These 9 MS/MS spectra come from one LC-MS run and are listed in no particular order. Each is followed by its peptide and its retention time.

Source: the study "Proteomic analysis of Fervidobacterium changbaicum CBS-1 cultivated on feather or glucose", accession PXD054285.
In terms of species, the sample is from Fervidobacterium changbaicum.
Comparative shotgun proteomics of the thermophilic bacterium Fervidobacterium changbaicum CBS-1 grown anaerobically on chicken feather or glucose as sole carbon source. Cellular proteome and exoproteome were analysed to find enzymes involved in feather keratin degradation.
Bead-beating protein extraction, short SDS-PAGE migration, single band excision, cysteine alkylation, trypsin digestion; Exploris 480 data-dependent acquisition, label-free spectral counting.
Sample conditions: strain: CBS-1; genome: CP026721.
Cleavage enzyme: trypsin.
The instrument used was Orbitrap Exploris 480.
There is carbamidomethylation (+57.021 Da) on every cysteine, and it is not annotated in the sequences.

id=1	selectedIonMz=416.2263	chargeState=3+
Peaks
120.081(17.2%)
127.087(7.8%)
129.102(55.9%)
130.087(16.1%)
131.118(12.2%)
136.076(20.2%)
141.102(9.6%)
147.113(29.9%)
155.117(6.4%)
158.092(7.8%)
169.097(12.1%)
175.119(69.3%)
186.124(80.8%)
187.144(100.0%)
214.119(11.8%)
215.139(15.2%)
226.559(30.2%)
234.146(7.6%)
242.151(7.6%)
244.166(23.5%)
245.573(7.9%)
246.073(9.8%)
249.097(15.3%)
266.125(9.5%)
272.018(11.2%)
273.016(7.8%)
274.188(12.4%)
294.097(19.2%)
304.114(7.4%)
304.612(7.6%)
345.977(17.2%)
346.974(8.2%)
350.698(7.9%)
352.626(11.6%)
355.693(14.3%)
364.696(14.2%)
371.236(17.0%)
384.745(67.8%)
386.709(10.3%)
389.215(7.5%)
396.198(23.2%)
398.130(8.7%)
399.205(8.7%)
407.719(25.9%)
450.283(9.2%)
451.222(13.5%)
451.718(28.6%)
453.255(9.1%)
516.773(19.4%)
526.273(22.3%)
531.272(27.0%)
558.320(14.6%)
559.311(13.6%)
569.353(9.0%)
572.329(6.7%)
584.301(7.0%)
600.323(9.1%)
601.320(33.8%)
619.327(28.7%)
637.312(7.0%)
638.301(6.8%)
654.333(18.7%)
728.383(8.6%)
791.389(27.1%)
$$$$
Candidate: TIIQHQHVDR (0.99)
Matched peaks:
158.09	y1-NH3
175.12	y1
187.14	a2
215.14	b2
389.22	y3
396.20	y6^2
451.22	y7-H2O^2
451.72	y7-NH3^2
516.77	y8^2
526.27	y4
637.31	y5-NH3
654.33	y5
791.39	y6
Retention time: 14.0 min

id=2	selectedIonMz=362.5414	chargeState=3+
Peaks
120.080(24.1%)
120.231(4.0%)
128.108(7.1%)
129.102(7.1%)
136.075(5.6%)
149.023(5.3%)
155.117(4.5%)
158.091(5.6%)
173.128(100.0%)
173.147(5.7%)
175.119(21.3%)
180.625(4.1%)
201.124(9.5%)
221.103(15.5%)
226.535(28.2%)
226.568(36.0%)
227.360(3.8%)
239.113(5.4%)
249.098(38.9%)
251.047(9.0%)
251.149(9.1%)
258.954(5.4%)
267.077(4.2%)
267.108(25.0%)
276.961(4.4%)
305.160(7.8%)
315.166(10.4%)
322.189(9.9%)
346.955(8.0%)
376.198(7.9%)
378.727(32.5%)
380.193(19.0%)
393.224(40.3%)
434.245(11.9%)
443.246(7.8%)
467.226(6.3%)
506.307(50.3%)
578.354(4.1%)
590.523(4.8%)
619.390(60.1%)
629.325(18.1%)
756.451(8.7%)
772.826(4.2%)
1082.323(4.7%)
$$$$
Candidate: SLEHLLAFR (0.99)
Matched peaks:
120.08	Imm-F
158.09	y1-NH3
173.13	a2
175.12	y1
201.12	b2
239.11	int. EH-CO
249.10	int. EH-H2O
251.15	int. HL
267.11	int. EH
305.16	y2-NH3
322.19	y2
376.20	y3-NH3
378.73	y6^2
380.19	int. LEH
393.22	y3
434.25	y7-H2O^2
443.25	y7^2
467.23	b4
506.31	y4
619.39	y5
756.45	y6
Retention time: 64.2 min

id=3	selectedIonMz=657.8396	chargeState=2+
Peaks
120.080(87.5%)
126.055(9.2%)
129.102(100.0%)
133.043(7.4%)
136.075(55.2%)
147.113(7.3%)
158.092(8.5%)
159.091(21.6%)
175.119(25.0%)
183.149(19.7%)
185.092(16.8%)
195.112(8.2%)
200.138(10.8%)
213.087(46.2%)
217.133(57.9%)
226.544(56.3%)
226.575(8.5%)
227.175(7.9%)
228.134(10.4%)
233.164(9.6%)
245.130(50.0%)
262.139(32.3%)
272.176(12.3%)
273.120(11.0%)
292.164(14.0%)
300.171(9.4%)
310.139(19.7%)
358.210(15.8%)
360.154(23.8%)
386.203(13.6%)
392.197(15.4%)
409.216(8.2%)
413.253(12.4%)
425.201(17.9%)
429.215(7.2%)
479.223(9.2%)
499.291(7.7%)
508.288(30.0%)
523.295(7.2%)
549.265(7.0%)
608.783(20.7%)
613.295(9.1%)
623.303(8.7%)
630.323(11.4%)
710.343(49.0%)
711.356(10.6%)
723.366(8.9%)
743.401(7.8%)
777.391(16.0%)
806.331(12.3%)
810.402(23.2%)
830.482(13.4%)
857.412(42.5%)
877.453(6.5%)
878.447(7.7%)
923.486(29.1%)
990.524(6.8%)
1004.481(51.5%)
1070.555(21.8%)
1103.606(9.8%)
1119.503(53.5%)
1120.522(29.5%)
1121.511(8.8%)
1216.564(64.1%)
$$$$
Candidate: FPFLSANIYKD (0.99)
Matched peaks:
120.08	Imm-F
136.08	Imm-Y
217.13	a2
245.13	b2
262.14	y2
273.12	int. SAN
358.21	int. PFL
386.20	int. LSAN
392.20	b3
425.20	y3
630.32	int. PFLSAN
723.37	y6
777.39	b7
810.40	y7
923.49	y8
1070.56	y9
Retention time: 85.2 min

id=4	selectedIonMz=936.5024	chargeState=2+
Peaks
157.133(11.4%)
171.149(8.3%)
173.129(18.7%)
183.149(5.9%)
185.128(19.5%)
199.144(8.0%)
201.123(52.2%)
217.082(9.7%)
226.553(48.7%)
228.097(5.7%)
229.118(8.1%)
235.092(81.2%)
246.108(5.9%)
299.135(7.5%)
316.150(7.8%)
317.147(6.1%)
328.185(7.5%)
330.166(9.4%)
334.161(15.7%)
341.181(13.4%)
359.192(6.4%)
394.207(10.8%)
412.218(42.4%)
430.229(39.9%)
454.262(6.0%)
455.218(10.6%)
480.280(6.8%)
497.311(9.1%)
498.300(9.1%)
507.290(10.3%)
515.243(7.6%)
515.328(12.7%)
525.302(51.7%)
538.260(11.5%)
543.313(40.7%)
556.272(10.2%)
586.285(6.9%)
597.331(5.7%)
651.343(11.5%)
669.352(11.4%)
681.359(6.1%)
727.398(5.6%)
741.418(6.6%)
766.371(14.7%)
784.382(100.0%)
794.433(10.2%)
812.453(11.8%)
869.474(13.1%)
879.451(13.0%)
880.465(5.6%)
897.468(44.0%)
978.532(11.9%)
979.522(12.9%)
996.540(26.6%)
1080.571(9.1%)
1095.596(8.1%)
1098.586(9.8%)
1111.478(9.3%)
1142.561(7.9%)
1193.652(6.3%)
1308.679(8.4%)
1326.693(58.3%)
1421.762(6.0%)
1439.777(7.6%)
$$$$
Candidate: ALSGTLPTAGGATLDIVVTD (0.99)
Matched peaks:
157.13	a2
171.15	int. VV-CO
173.13	int. LS-CO
185.13	b2
199.14	int. VV
201.12	int. LS
217.08	y2-H2O
228.10	int. SGT-H2O
229.12	int. LD
235.09	y2
246.11	int. SGT
316.15	y3-H2O
328.19	int. DIV
330.17	int. TLD
334.16	y3
359.19	int. LSGT
412.22	b5-H2O
430.23	b5
525.30	b6-H2O
543.31	b6
741.42	b8
794.43	b9-H2O
812.45	b9
869.47	b10
979.52	b12-H2O
1080.57	b13-H2O
1098.59	b13
1193.65	b14-H2O
1308.68	b15-H2O
1326.69	b15
1421.76	b16-H2O
1439.78	b16
Retention time: 96.7 min

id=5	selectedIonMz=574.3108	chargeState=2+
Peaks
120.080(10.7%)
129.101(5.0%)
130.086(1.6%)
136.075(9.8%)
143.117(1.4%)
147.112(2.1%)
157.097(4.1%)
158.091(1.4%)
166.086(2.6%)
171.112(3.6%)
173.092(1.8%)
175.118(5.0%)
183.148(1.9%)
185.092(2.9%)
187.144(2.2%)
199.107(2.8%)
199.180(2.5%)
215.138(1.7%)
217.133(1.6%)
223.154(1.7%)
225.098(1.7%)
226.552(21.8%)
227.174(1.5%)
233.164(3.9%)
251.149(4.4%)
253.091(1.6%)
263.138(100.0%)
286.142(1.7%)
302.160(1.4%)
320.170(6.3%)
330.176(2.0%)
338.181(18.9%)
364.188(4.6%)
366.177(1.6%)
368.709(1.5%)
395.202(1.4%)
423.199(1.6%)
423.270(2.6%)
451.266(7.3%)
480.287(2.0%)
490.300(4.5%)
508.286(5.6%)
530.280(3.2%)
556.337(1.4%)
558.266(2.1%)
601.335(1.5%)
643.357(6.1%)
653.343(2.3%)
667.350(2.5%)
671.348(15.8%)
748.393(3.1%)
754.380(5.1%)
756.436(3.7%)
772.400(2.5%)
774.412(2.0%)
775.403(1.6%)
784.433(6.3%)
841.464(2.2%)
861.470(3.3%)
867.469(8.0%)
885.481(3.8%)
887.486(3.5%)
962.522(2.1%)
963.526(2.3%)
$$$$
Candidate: ISHLGYLTPF (0.99)
Matched peaks:
120.08	Imm-F
136.08	Imm-Y
143.12	int. LG-CO
166.09	y1
171.11	int. LG
187.14	int. LT-CO
199.11	int. TP
215.14	int. LT
223.15	int. HL-CO
225.10	int. SH
251.15	int. HL
263.14	y2
320.17	b3-H2O
338.18	b3
364.19	y3
395.20	int. SHLG
423.27	a4
451.27	b4
508.29	b5
643.36	a6
653.34	b6-H2O
671.35	b6
756.44	a7
784.43	b7
867.47	b8-H2O
885.48	b8
Retention time: 80.8 min

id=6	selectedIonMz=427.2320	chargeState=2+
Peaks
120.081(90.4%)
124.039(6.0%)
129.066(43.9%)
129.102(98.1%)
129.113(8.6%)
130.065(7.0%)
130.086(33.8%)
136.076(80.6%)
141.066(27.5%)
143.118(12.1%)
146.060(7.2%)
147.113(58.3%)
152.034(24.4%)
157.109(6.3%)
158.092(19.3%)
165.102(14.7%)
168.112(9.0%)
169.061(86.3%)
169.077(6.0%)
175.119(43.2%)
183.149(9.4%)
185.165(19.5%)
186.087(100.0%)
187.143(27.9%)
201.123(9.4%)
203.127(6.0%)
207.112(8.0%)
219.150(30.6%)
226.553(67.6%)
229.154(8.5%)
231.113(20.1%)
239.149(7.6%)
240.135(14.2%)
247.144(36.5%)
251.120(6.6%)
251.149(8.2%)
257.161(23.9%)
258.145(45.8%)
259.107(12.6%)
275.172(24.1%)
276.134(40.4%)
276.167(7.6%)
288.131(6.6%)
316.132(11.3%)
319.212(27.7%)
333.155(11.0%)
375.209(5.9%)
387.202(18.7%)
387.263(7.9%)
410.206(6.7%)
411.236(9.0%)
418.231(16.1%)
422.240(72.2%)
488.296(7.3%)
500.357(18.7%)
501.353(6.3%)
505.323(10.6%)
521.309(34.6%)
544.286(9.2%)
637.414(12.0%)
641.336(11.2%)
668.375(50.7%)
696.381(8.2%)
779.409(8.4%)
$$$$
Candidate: GQFVFQK (0.99)
Matched peaks:
120.08	Imm-F
129.10	y1-H2O
130.09	y1-NH3
147.11	y1
158.09	a2
169.06	b2-NH3
186.09	b2
219.15	int. FV-CO
247.14	int. FV
257.16	y2-H2O
258.15	y2-NH3
275.17	y2
276.13	int. QF
316.13	b3-NH3
333.16	b3
418.23	parent-H2O^2
422.24	y3
521.31	y4
668.38	y5
779.41	y6-NH3
Retention time: 42.2 min

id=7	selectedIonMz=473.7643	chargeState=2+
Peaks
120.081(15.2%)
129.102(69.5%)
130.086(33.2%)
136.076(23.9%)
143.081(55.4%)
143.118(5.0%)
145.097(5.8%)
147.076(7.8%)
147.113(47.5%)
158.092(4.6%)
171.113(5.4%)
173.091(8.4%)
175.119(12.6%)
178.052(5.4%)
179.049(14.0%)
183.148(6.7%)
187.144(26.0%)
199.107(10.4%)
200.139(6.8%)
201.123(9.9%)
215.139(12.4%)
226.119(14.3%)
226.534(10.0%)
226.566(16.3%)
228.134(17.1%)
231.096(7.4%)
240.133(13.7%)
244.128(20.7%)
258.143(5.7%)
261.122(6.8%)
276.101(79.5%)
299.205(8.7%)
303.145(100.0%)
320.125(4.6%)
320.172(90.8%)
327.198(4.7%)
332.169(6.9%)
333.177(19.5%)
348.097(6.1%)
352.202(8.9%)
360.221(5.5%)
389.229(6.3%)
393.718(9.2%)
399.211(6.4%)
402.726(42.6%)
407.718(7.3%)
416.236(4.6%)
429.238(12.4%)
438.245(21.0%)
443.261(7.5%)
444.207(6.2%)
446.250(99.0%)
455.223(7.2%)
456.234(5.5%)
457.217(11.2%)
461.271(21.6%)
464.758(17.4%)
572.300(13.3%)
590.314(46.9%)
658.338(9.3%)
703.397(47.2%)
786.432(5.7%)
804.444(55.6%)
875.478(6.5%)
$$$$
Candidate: AATLEKGEK (0.99)
Matched peaks:
129.10	y1-H2O
130.09	y1-NH3
143.08	b2
147.11	y1
226.12	b3-H2O
244.13	b3
258.14	y2-H2O
333.18	y3
352.20	y6^2
393.72	y7-H2O^2
402.73	y7^2
429.24	y8-H2O^2
438.25	y8^2
443.26	y4-H2O
444.21	int. EKGE
461.27	y4
464.76	parent-H2O^2
572.30	y5-H2O
590.31	y5
703.40	y6
786.43	y7-H2O
804.44	y7
875.48	y8
Retention time: 24.1 min

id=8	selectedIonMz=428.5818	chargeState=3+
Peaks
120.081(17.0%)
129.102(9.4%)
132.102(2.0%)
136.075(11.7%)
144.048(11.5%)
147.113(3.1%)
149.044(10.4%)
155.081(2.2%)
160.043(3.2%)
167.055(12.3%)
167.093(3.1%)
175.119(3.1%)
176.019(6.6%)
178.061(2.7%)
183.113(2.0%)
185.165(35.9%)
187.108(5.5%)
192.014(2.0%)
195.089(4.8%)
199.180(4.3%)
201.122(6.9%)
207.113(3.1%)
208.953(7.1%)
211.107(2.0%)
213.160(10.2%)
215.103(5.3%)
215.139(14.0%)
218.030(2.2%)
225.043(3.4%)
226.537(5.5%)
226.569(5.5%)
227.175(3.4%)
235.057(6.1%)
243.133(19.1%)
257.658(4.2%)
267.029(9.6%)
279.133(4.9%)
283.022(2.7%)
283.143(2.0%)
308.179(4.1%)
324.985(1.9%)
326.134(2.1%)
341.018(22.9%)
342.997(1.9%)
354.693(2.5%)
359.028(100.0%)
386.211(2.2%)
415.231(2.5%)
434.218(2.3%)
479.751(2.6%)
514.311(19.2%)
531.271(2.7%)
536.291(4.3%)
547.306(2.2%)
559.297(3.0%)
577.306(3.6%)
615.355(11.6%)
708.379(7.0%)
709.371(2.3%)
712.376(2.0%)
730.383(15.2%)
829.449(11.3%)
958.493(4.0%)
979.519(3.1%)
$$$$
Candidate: VILEVDTPGRGK (0.99)
Matched peaks:
129.10	y1-H2O
147.11	y1
185.17	a2
187.11	y2-NH3
213.16	b2
257.66	y5^2
308.18	y6^2
415.23	y8^2
479.75	y9^2
514.31	y5
536.29	y10^2
615.36	y6
712.38	y7-H2O
730.38	y7
829.45	y8
958.49	y9
Retention time: 38.2 min

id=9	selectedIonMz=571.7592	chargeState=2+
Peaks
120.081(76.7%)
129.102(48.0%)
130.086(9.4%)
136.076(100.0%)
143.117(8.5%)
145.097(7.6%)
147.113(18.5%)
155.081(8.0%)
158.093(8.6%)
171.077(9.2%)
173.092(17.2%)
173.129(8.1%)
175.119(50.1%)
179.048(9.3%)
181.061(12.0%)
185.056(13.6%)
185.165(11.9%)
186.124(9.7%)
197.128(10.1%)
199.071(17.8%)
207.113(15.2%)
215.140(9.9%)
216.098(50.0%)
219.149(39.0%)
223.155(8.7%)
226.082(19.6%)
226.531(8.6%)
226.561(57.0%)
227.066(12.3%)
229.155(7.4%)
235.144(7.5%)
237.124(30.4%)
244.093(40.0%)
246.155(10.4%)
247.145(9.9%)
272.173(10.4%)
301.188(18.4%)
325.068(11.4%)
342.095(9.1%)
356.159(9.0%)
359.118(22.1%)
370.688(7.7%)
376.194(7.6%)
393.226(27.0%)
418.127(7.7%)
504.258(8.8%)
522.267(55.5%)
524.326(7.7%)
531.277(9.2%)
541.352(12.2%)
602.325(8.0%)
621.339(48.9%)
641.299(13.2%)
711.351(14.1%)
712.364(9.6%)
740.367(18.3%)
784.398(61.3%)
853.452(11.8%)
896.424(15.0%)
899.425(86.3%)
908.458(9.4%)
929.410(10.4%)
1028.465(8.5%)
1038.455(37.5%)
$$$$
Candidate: NEDYVEFAR (0.99)
Matched peaks:
120.08	Imm-F
136.08	Imm-Y
158.09	y1-NH3
175.12	y1
216.10	a2
226.08	b2-H2O
227.07	b2-NH3
244.09	b2
246.16	y2
342.10	b3-NH3
359.12	b3
376.19	y3-NH3
393.23	y3
504.26	y4-H2O
522.27	y4
621.34	y5
784.40	y6
899.43	y7
1028.47	y8
Retention time: 49.4 min